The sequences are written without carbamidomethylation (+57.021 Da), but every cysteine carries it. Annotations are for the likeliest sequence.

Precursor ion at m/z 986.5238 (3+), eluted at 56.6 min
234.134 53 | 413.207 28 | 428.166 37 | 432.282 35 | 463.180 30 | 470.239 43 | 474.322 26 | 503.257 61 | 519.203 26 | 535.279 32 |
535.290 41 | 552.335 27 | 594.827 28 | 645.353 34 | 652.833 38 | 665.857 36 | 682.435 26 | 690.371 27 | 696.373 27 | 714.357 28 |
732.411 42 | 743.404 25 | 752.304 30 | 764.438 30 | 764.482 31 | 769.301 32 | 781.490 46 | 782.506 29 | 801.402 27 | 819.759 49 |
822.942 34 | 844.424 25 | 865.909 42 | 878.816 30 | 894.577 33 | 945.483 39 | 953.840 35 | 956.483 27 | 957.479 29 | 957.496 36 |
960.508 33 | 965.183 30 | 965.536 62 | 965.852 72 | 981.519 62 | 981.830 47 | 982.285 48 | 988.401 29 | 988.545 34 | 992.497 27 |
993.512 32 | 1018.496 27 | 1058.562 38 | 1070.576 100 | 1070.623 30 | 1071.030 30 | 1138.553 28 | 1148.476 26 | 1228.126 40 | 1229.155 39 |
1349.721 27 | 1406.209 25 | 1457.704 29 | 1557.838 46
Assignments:
432.28  y(4)
682.44  y(6)
781.49  y(7)
894.58  y(8)
1228.13  y(23)^2
503.26  b(5)
956.48  b(9)
535.29  b(10)^2
1138.55  b(22)^2
1406.21  b(27)^2
413.21  b(8)-H2O^2
470.24  b(9)-NH3^2
801.40  b(16)-H2O^2
865.91  b(17)-H2O^2
965.18  parent-CH4SO^3
957.48  b(9) M+1
First choice: M(ox)IGGKPQDIIFTSGGTESNNLVIHSVVK [90%]
Modifications: oxidation on M1; Chemical formula: C129H213N35O42S; Mass error: +5.7 ppm; Explained intensity: 24%; Cleavages seen: 8 of 27; Protein match: Selenocysteine lyase (SCLY, Q96I15); Protein's organism: Homo sapiens; Stretches of unproven order: M1-K5, P6-I9, F11-N20, I23-H24, S25-V27

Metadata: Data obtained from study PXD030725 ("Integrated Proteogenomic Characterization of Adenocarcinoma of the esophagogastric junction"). Material from Homo sapiens was analysed. Experimental condition: material: esophagogastric junction tissue. Enzyme used for proteolysis: trypsin. The peptides were measured on autoflex.